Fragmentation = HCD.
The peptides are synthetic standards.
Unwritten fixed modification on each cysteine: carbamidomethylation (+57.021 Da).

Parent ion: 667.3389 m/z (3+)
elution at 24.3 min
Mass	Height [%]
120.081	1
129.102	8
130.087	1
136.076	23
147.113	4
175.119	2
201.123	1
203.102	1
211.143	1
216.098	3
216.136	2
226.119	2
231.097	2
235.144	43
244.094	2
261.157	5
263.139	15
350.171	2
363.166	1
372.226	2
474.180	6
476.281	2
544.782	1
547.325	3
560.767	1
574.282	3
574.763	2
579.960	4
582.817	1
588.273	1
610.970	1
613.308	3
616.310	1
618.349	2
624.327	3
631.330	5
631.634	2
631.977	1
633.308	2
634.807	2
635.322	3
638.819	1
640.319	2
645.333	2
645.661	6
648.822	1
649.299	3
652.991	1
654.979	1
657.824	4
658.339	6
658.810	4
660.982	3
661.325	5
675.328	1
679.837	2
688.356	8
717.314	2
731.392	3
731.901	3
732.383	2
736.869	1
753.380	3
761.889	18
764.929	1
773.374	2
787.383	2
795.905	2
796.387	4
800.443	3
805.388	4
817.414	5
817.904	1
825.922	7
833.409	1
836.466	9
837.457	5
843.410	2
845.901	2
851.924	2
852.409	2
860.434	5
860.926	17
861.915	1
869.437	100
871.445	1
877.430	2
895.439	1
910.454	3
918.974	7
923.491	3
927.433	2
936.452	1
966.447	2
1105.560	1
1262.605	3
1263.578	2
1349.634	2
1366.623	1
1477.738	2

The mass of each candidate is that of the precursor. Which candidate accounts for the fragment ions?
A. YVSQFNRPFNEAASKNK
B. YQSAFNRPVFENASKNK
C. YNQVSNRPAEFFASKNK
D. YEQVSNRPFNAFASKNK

Option A.

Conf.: very high, 99%
Fragment assignments: 147.113 (y1 +K), 261.157 (y2 +N), 476.281 (y4 +SK), 547.325 (y5 +A), 618.349 (y6 +A), 1105.560 (y10), 631.330 (y11(2+) +R), 688.356 (y12(2+) +N), 761.889 (y13(2+) +F), 825.922 (y14(2+) +Q), 869.437 (y15(2+) +S), 579.960 (y15(3+)), 918.974 (y16(2+) +V), 263.139 (b2 +YV), 350.171 (b3 +S), 895.439 (b7), 129.102 (y1-H2O), 130.087 (y1-NH3), 372.226 (y3-NH3), 679.837 (y12-NH3(2+)), 753.380 (y13-NH3(2+)), 817.414 (y14-NH3(2+)), 860.434 (y15-H2O(2+)), 860.926 (y15-NH3(2+)), 910.454 (y16-NH3(2+)), 877.430 (b7-H2O), 861.915 (b15-NH3(2+)), 235.144 (a2), 661.325 (p-H2O(3+)), 216.098 (int. SQ), 216.136 (int. SK), 244.094 (int. NE), 363.166 (int. SQF), 120.081 (imm F), 136.076 (imm Y)